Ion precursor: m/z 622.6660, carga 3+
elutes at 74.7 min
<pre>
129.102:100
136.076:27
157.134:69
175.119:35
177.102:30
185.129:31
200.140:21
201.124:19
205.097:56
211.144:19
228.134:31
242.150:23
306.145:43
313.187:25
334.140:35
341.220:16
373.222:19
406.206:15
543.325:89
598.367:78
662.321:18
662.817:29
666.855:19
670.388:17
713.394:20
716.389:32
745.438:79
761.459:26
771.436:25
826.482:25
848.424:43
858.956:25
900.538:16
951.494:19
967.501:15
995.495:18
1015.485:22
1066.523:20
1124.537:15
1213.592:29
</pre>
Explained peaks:
- y1-H2O, 129.10
- a2, 157.13
- b2, 185.13
- y10, 1213.59
- y11-NH3(2+), 662.82
- y6, 761.46
- b3, 313.19
- y9, 1066.52
- y8, 951.49
- y11-H2O(2+), 662.32
- internal QLV, 341.22
Possible peptides: {"ALQLVQFDCSPELFKK": "good, 90%"}
Formula: C86H136N20O24S
Monoisotopic mass: 1864.9757 Da
Mass error: +0.2 ppm
Cleavages seen: 6 of 15
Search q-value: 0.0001
Source protein: E3 SUMO-protein ligase PIAS4 (Pias4, Q9JM05)
Residues: 42-57
Taxon: Mus musculus
Measured neutral mass: 1864.976 Da
Further peaks fit a co-eluting peptide: LRVDYSGGFEPFNVLR, charge 3, m/z 623.66; its peaks: y1 175.12, y6 745.44, b8 848.42, b9 995.50, b10 1124.54

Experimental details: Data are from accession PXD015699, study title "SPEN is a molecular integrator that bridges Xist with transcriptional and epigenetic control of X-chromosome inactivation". Derived from Mus musculus. Recorded for this sample: material: nuclear extract; extract: GFP-trap immunoprecipitate. The protease here was trypsin. Acquisition: HCD on Q Exactive HF-X.